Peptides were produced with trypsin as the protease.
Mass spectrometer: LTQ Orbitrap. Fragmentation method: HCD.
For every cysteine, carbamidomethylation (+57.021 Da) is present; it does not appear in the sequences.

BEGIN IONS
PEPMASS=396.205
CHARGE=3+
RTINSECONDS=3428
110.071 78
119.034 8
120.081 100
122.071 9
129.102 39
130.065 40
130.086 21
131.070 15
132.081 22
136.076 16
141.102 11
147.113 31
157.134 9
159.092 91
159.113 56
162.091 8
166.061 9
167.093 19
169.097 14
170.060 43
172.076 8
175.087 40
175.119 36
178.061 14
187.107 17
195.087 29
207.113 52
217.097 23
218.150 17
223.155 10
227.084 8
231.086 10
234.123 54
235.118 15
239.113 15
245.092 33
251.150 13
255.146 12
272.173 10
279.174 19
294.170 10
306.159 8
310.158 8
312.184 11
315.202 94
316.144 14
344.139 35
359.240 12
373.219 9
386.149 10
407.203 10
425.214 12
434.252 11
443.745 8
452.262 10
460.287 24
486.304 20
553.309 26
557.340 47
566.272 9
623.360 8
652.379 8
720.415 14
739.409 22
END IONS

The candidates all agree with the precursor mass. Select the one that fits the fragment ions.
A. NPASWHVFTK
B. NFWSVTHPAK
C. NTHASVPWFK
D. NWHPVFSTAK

It is B, NFWSVTHPAK.

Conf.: 0.99
Fragment assignments: y1 (147.113), y2 (218.150), y3 (315.202), y4 (452.262), y5 (553.309), y6 (652.379), y7 (739.409), y1-H2O (129.102), y1-NH3 (130.086), y4-H2O (434.252), b2-NH3 (245.092), a2 (234.123), internal-THPA (407.203), internal-SVTH (425.214), Imm-H (110.071), Imm-F (120.081), Imm-W (159.092)